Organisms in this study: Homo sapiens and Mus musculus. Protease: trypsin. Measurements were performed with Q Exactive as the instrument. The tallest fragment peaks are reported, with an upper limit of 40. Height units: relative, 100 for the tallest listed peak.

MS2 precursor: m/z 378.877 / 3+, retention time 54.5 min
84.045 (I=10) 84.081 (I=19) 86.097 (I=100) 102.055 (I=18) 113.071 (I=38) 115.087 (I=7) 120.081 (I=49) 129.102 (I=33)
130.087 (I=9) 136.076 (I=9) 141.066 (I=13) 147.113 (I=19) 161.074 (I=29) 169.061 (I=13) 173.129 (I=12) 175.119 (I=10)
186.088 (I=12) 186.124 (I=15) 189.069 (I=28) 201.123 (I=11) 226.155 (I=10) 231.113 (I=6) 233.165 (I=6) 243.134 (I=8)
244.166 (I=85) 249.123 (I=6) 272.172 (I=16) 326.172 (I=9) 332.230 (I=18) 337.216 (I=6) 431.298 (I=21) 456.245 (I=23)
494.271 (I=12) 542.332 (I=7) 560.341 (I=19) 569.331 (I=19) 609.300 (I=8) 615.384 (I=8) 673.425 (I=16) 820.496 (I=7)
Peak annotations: 147.113 (y1 +K), 332.230 (y3 +GK), 431.298 (y4 +V), 560.341 (y5 +E), 673.425 (y6 +L), 337.216 (y6 2+), 820.496 (y7 +F), 186.088 (b2 +AN), 129.102 (y1-H2O), 130.087 (y1-NH3), 542.332 (y5-H2O), 169.061 (b2-NH3), 84.045 (imm. E-H2O), 84.081 (imm. K-NH3), 86.097 (imm. L/I), 102.055 (imm. E), 120.081 (imm. F)
Leading candidate: ANEFLEVGKK
How sure: firm
Modified residues: none
Calculated monoisotopic mass: 1133.6081 Da
Backbone bonds with an ion: 7 of 9
Neutral mass: 1133.609 Da